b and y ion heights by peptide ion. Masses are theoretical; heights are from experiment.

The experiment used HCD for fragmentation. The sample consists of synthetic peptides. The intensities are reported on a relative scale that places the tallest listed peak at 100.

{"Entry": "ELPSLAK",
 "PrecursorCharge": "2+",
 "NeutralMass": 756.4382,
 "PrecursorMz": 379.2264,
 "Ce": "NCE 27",
 "data": [[147.113, 7, "y1"], [218.150, 13, "y2"], [243.134, 6, "b2"], [258.163, 100, "y5++"], [331.234, 10, "y3"], [418.266, 27, "y4"], [515.319, 96, "y5"]]}

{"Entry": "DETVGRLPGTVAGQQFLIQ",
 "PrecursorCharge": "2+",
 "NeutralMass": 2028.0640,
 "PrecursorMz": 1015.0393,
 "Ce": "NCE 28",
 "data": [[147.076, 63, "y1"], [245.077, 12, "b2"], [260.160, 54, "y2"], [346.124, 10, "b3"], [373.245, 8, "y3"], [520.313, 6, "y4"], [658.315, 23, "b6"], [691.357, 17, "b14++"], [755.386, 62, "b15++"], [771.400, 74, "b7"], [828.921, 100, "b16++"], [868.452, 13, "b8"], [885.463, 52, "b17++"], [942.005, 23, "b18++"], [1026.521, 13, "b10"], [1125.590, 35, "b11"], [1196.627, 22, "b12"], [1253.648, 8, "b13"], [1258.679, 12, "y12"], [1381.707, 12, "b14"]]}

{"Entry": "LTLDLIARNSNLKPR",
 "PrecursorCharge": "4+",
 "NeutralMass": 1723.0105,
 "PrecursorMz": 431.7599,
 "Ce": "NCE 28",
 "data": [[215.139, 19, "b2"], [272.172, 5, "y2"], [390.235, 2, "y10+++"], [400.267, 4, "y3"], [427.930, 13, "y11+++"], [443.250, 2, "b4"], [466.272, 15, "y12+++"], [492.789, 4, "y8++"], [503.967, 43, "y13+++"], [513.351, 3, "y4"], [528.307, 33, "y9++"], [537.649, 22, "y14+++"], [584.849, 40, "y10++"], [627.394, 1, "y5"], [641.391, 39, "y11++"], [698.905, 100, "y12++"], [755.447, 4, "y13++"]]}

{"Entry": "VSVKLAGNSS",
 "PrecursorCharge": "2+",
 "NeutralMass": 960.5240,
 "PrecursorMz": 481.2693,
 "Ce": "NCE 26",
 "data": [[106.050, 42, "y1"], [187.108, 91, "b2"], [193.082, 83, "y2"], [286.176, 3, "b3"], [307.125, 4, "y3"], [328.211, 2, "b7++"], [364.146, 9, "y4"], [385.232, 30, "b8++"], [388.219, 3, "y8++"], [414.271, 9, "b4"], [428.748, 44, "b9++"], [431.735, 2, "y9++"], [435.183, 9, "y5"], [527.355, 21, "b5"], [548.267, 11, "y6"], [598.392, 55, "b6"], [655.414, 30, "b7"], [676.362, 49, "y7"], [769.457, 100, "b8"], [775.431, 91, "y8"], [856.489, 27, "b9"], [862.463, 100, "y9"]]}

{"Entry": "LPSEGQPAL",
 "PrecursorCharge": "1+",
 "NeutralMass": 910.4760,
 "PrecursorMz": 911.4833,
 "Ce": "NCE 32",
 "data": [[203.139, 8, "y2"], [211.144, 14, "b2"], [298.176, 10, "b3"], [300.192, 64, "y3"], [427.219, 21, "b4"], [428.250, 2, "y4"], [484.240, 11, "b5"], [612.299, 100, "b6"], [709.352, 3, "b7"], [780.389, 14, "b8"], [798.399, 20, "y8"]]}

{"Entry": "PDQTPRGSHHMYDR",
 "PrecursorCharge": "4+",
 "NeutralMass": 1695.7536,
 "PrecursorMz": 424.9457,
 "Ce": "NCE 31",
 "data": [[175.119, 41, "y1"], [213.087, 13, "b2"], [290.146, 3, "y2"], [341.146, 4, "b3"], [361.158, 74, "y5++"], [453.209, 54, "y3"], [488.733, 18, "b9++"], [495.565, 14, "y12+++"], [533.908, 37, "y13+++"], [557.263, 4, "b10++"], [584.250, 100, "y4"], [628.291, 19, "y10++"], [678.815, 16, "y11++"], [721.309, 20, "y5"], [839.401, 3, "b8"], [976.460, 6, "b9"], [1002.421, 3, "y8"]]}